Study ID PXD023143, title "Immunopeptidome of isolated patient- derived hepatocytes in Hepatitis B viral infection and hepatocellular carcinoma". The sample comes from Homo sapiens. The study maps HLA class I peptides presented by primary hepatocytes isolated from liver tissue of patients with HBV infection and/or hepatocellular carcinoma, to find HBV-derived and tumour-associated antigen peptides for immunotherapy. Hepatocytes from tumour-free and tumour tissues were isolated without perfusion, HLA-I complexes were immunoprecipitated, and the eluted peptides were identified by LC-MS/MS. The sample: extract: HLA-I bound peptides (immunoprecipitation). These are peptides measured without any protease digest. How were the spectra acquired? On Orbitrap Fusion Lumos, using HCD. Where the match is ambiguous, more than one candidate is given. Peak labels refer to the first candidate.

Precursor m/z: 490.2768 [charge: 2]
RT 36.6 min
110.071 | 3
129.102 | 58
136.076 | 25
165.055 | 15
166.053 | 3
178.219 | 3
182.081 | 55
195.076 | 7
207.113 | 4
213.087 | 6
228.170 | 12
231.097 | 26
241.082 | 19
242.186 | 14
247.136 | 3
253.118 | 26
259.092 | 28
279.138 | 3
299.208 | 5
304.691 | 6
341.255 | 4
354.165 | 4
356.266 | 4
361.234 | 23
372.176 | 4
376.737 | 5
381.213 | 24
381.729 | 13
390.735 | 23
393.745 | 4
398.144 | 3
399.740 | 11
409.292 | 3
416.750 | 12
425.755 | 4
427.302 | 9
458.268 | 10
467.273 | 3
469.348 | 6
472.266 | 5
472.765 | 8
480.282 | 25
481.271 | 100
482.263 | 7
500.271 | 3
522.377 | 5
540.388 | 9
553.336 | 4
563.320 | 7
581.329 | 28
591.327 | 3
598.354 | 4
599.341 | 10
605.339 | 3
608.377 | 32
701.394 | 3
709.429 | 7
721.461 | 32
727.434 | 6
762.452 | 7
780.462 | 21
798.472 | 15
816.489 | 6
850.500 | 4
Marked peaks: 182.08 (y1) | 253.12 (y2) | 381.21 (y3) | 480.28 (y4) | 608.38 (y5) | 304.69 (y5 2+) | 721.46 (y6) | 361.23 (y6 2+) | 850.50 (y7) | 425.76 (y7 2+) | 259.09 (b2) | 372.18 (b3) | 500.27 (b4) | 599.34 (b5) | 727.43 (b6) | 798.47 (b7) | 399.74 (b7 2+) | 416.75 (y7-H2O 2+) | 241.08 (b2-H2O) | 354.17 (b3-H2O) | 482.26 (b4-H2O) | 581.33 (b5-H2O) | 709.43 (b6-H2O) | 780.46 (b7-H2O) | 390.74 (b7-H2O 2+) | 231.10 (a2) | 481.27 (p-H2O 2+) | 228.17 (KV internal) | 242.19 (LK internal) | 299.21 (VKA internal) | 341.26 (LKV internal) | 356.27 (KVK internal) | 427.30 (KVKA internal) | 469.35 (LKVK internal) | 136.08 (immonium Y)
Potential peptides:
* EELKVKAY [0.99]
Mods: none
Elemental formula: C45H74N10O14
Calculated mass: 978.5386 Da
Error: +0.5 ppm
Explained intensity: 75%
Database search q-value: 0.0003
From protein: Ubiquitin-like-conjugating enzyme ATG3 (ATG3, Q9NT62)
Position in protein: 59-66
Neutral mass: 978.539 Da